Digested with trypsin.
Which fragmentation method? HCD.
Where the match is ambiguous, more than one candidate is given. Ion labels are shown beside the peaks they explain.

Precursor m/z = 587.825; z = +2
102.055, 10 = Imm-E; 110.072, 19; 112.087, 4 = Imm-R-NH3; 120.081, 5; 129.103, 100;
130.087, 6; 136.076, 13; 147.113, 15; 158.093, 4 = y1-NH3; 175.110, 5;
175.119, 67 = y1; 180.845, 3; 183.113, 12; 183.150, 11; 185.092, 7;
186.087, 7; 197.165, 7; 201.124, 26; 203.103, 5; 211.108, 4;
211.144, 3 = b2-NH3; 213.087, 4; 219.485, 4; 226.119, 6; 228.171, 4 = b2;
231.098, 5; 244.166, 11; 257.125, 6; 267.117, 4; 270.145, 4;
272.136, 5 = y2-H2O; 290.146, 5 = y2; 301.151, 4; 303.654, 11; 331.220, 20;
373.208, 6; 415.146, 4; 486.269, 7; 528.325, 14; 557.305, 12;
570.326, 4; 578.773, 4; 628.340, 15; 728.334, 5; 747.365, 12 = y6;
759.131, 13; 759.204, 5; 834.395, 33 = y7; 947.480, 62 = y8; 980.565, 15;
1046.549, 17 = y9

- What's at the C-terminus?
  Arginine [R].

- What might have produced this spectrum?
    KVISSLQEDR | confident, 99%

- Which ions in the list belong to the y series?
  y1, y2, y6, y7, y8 and y9.

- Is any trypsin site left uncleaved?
  The number of missed sites is 1: after K1.